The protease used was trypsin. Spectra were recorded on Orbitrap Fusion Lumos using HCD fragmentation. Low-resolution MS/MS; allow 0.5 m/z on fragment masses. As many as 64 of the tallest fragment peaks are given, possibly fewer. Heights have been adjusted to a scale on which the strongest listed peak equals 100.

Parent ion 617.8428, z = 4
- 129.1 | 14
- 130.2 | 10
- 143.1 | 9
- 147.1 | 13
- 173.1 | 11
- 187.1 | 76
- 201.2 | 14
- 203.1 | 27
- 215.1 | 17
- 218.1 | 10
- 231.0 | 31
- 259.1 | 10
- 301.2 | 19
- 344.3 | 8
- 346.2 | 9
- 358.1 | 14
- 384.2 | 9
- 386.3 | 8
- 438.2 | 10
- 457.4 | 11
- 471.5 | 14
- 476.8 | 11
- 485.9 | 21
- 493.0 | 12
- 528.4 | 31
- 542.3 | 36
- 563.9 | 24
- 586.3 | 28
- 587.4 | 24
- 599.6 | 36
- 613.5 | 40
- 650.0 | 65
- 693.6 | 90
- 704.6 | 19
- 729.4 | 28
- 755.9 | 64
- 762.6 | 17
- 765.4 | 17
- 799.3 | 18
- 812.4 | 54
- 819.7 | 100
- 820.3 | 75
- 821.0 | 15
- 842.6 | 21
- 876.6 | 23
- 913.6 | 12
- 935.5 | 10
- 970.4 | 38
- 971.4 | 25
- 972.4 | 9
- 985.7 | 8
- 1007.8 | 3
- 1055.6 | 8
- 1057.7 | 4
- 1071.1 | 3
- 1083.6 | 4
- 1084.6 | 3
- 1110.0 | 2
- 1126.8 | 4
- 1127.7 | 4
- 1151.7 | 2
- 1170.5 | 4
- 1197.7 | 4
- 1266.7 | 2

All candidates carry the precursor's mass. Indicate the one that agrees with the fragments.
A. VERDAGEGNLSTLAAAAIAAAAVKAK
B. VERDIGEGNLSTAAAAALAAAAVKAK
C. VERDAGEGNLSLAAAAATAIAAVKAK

Final answer: B, VERDIGEGNLSTAAAAALAAAAVKAK.

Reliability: 0.99
Labelled peaks: y16^2 = 693.6 | y15^2 = 650.0 | p-18^4 = 613.5 | b9 = 970.4 | y14^2 = 599.6 | b10^2 = 542.3 | y12^2 = 528.4 | b11^2 = 586.3 | y8 = 729.4 | b9 13C = 971.4 | y13^2 = 563.9 | y6 = 587.4 | y9 = 842.6 | b9^2 = 485.9 | b7 = 799.3 | y1-18 = 129.1 | a2 or y2-17 = 201.2 | y1 = 147.1 | y10 = 913.6 | y11^2 = 493.0 | y10^2 = 457.4 | y2 = 218.1 | y3 = 346.2 | y12 = 1055.6 | b10 = 1083.6 | b11 = 1170.5 | y13 = 1126.8 | y14 = 1197.7 | b10 13C = 1084.6